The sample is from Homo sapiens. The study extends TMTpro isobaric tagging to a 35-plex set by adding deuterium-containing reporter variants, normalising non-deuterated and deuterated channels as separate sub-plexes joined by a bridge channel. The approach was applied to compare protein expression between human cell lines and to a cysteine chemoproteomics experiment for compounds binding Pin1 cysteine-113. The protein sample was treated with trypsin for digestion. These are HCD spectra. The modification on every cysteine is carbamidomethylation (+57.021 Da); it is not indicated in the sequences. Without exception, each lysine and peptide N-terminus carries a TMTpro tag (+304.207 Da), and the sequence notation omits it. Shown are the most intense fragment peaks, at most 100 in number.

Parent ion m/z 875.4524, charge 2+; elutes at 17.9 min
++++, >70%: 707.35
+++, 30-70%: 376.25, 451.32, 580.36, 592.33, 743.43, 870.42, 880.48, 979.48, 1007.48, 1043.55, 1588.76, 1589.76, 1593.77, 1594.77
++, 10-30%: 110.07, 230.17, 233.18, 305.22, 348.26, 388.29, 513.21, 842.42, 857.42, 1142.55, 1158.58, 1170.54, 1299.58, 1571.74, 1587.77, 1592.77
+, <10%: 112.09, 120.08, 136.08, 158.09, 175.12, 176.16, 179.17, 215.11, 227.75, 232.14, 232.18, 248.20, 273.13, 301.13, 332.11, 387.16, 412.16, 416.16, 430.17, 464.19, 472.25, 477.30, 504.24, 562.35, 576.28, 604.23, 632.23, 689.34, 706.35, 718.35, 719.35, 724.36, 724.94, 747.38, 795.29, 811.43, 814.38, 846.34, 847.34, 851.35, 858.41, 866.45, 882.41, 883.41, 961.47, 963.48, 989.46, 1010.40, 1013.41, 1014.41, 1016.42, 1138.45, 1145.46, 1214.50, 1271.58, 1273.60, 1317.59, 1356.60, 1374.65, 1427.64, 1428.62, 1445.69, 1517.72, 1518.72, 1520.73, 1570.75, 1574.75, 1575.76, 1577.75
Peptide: ATDDYHYEK
Confidence: 0.99
Alternative assignments: n/a
Modifications: only the fixed ones; Chemical formula: C66[13C]14H118N14[15N]4O25; Precursor error: +2.0 ppm; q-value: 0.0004; Species: Homo sapiens; Measured neutral mass: 1748.890 Da; Order not shown by the fragments: none
Labelled peaks: b4 707.35, y3 743.43, b5 870.42, b6 1007.48, y4 880.48, y1 451.32, y2 580.36, y5 1043.55, a6 979.48, b1 376.25, b3 592.33, b7 1170.54, b8 1299.58, Imm-H 110.07, intact tag 305.22, a5 842.42, y6 1158.58, a1 348.26, a7 1142.55, y8 1374.65, int YH 301.13, b2 477.30, int DYH 416.16, y2-H2O 562.35, y7 1273.60, b6-H2O 989.46, b6^2+ 504.24, a8 1271.58, parent-H2O^2+ 866.45, int HYE-H2O 412.16, int HYE 430.17, b4-H2O 689.34, Imm-Y 136.08, int YHY 464.19, int YH-CO 273.13, int TDD 332.11